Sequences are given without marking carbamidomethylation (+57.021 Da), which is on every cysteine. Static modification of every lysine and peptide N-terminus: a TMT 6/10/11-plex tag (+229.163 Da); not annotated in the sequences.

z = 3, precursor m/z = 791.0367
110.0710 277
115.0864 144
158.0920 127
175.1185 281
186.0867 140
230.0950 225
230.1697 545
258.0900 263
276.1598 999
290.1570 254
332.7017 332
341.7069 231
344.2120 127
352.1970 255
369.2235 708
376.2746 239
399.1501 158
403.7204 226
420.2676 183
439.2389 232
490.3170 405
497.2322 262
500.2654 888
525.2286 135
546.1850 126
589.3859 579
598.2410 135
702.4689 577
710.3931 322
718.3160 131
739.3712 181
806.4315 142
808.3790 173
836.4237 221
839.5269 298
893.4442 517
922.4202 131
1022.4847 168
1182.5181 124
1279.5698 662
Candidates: {"GGSS(ph)PLNAVPCEGPPGSEPPR": "75%", "GGS(ph)SPLNAVPCEGPPGSEPPR": "25%"}
Peak labels for the leading candidate:
ion	m/z
y1-NH3	158.09
y1	175.12
int. NA	186.09
int. PC-CO	230.10
tag ion	230.17
int. PC	258.09
b2	344.21
y3-NH3	352.20
y3	369.22
b4-H3PO4	500.27
b4	598.24
y7	739.37
b6	808.38
y8	836.42
y9	893.44
b7	922.42
y10	1022.48
y11	1182.52
y12	1279.57

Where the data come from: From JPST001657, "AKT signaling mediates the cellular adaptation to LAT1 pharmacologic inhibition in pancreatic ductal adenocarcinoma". The sample comes from Homo sapiens. Proteolytic enzyme: trypsin. Spectra from Q Exactive.